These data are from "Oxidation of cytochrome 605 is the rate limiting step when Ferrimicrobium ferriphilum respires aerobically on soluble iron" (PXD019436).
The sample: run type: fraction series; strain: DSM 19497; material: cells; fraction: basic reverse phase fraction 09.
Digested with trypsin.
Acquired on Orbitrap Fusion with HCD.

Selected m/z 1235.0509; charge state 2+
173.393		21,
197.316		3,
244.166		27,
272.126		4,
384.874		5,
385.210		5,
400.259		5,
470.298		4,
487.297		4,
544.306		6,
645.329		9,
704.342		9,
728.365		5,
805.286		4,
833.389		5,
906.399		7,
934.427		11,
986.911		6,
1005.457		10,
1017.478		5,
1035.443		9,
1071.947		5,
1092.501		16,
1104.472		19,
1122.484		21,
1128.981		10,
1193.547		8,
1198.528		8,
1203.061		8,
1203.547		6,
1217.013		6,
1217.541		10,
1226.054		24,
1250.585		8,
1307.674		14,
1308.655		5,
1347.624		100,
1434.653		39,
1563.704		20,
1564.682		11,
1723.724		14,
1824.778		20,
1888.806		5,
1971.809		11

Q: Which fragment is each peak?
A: 244.166 = y2 +PK, 400.259 = y4 +GV, 487.297 = y5 +S, 544.306 = y6 +G, 704.342 = y7 +C[Carbamidomethyl], 833.389 = y8 +E, 934.427 = y9 +T, 1005.457 = y10 +A, 1092.501 = y11 +S, 1193.547 = y12 +T, 1250.585 = y13 +G, 1347.624 = y14 +P, 1434.653 = y15 +S, 1563.704 = y16 +E, 1723.724 = y17 +C[Carbamidomethyl], 1824.778 = y18 +T, 1971.809 = y19 +M[Oxidation], 1128.981 = y22²⁺ +N[Deamidated]GI, 385.210 = b4, 645.329 = b6 +IM[Oxidation], 906.399 = b8 +TC[Carbamidomethyl], 1035.443 = b9 +E, 1122.484 = b10 +S, 728.365 = b7-H2O, 1104.472 = b10-H2O, 1203.061 = precursor-CH4SO²⁺, 1226.054 = precursor-H2O²⁺, 272.126 = int. VN[Deamidated]G

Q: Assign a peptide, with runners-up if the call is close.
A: IVN[Deamidated]GIM[Oxidation]TC[Carbamidomethyl]ESPGTSATEC[Carbamidomethyl]GSGVPK
P(correct): 0.95
Could also be: none

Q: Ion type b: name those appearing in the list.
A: b4, b6, b8, b9 and b10.

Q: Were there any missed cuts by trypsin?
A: Zero.